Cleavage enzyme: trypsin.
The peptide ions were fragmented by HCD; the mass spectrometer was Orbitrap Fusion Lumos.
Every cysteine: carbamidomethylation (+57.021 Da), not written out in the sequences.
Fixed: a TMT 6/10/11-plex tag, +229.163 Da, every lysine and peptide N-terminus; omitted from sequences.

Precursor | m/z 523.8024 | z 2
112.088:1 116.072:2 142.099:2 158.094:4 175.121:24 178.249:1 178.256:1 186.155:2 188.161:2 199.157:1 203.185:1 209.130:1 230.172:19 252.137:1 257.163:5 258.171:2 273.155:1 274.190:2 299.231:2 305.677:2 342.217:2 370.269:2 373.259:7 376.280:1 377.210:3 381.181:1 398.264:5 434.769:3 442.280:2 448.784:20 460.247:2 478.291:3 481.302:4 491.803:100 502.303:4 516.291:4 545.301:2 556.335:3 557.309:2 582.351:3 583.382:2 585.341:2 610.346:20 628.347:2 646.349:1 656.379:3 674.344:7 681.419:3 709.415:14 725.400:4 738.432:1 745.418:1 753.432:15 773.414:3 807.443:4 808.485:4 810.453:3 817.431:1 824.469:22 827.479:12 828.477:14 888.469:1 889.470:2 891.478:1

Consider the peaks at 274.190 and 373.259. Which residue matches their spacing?
Gap 99.069: valine (V), residue mass 99.068.

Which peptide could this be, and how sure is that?
PAM(ox)EVVR (prob. 99%)

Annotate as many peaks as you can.
imm(R-NH3)	112.088
y1-NH3	158.094
y1	175.121
whole tag	230.172
y2-NH3	257.163
y2	274.190
a1	299.231
a2	370.269
y3	373.259
b2	398.264
b3-CH4SO	481.302
precursor-CH4SO^2	491.803
y4	502.303
b3	545.301
y5-CH4SO	585.341
b4-CH4SO	610.346
a4	646.349
y6-CH4SO	656.379
b4	674.344
b5-CH4SO	709.415
a5	745.418
b5	773.414
b6-CH4SO	808.485